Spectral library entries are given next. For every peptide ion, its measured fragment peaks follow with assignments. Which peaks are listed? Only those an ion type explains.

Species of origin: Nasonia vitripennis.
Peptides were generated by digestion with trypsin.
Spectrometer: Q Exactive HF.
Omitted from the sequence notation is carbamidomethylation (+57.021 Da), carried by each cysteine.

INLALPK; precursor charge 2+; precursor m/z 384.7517
70.066/14 imm P
84.081/15 imm K-NH3
86.097/100 imm L/I
129.102/21 y1-H2O
130.086/8 y1-NH3
147.112/14 y1
157.133/12 int. LA-CO
185.128/5 int. LA
200.138/4 a2
211.106/4 b2-NH3
226.154/5 y2-H2O
228.133/18 b2
244.165/41 y2
299.171/5 int. NLA
357.250/7 y3
395.225/2 b4-NH3
412.253/3 b4
428.287/8 y4
541.367/7 y5
638.382/1 y6-NH3
655.408/4 y6
Confidence: 95%
Lower-ranked matches: LNIALPK (5%)

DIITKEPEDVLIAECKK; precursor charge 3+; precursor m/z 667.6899
147.112/9 y1
201.123/100 a2
229.118/42 b2
230.149/14 int. TK
289.132/10 int. CK
342.201/8 b3
359.194/9 int. TKE
374.703/8 y6²⁺
431.248/9 y7²⁺
435.239/14 y3
443.247/7 b4
472.278/12 int. ITKE
564.282/18 y4
635.316/73 y5
651.346/11 y11²⁺
706.855/7 y12-H2O²⁺
748.401/69 y6
779.905/8 y13²⁺
780.406/8 b7-NH3
830.431/18 y14²⁺
861.486/36 y7
886.975/14 y15²⁺
960.545/7 y8
1041.510/36 b9
1075.569/6 y9
1140.575/23 b10
1253.661/11 b11
1301.675/30 y11
Confidence: 99%

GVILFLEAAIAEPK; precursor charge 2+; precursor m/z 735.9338
102.055/12 imm E
120.081/78 imm F
129.102/65 a2
130.086/16 y1-NH3
147.113/22 y1
157.097/18 b2
185.164/14 int. VI-CO
199.180/25 int. IL-CO
213.159/8 int. VI
215.137/9 int. LE-CO
226.154/8 y2-H2O
227.176/21 int. IL
233.165/22 int. LF-CO
243.133/10 int. LE
244.165/65 y2
261.159/21 int. LF
270.181/100 b3
355.197/31 y3-H2O
355.268/5 a4
373.209/18 y3
374.243/5 int. ILF
383.266/20 b4
385.205/10 int. LEAA
444.245/24 y4
502.336/5 a5
530.331/10 b5
557.329/15 y5
628.364/15 y6
699.398/30 y7
828.449/42 y8
941.529/53 y9
1088.598/63 y10
1201.690/27 y11
Confidence: 99%

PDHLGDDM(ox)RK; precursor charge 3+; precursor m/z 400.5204
84.081/72 imm K-NH3
86.097/57 imm L/I
110.072/100 imm H
129.102/88 y1-H2O
130.086/14 y1-NH3
147.113/39 y1
185.092/34 a2
193.629/12 y3-CH4SO²⁺
195.076/9 b2-H2O
213.087/16 b2
225.628/41 y3²⁺
253.094/61 int. DH
283.141/50 y4²⁺
318.140/9 b6²⁺
350.144/40 b3
379.185/35 precursor-CH4SO³⁺
386.251/15 y3-CH4SO
393.708/10 y7-CH4SO²⁺
425.705/15 y7²⁺
450.246/11 y3
462.238/36 y8-CH4SO²⁺
494.236/16 y8²⁺
519.753/17 y9-CH4SO²⁺
542.751/9 y9-H2O²⁺
551.749/30 y9²⁺
673.324/18 y6-CH4SO
737.320/16 y6
850.407/15 y7
Confidence: 99%

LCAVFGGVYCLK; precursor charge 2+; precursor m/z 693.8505
120.081/85 imm F
129.102/52 y1-H2O
130.086/18 y1-NH3
133.042/18 imm C(cam)
136.075/42 imm Y
143.118/11 int. AV-CO
147.112/31 y1
171.113/10 int. AV
204.080/9 int. CA-CO
232.075/21 int. CA
246.126/24 a2
260.195/8 y2
274.121/68 b2
324.101/7 int. YC
331.141/26 int. CAV
345.158/86 b3
361.185/7 int. VFGG
416.230/11 a4
420.227/27 y3
444.225/11 b4
583.292/34 y4
637.312/7 y11²⁺
739.381/20 y6
796.402/60 y7
943.468/100 y8
1042.540/31 y9
1113.573/53 y10
Confidence: 99%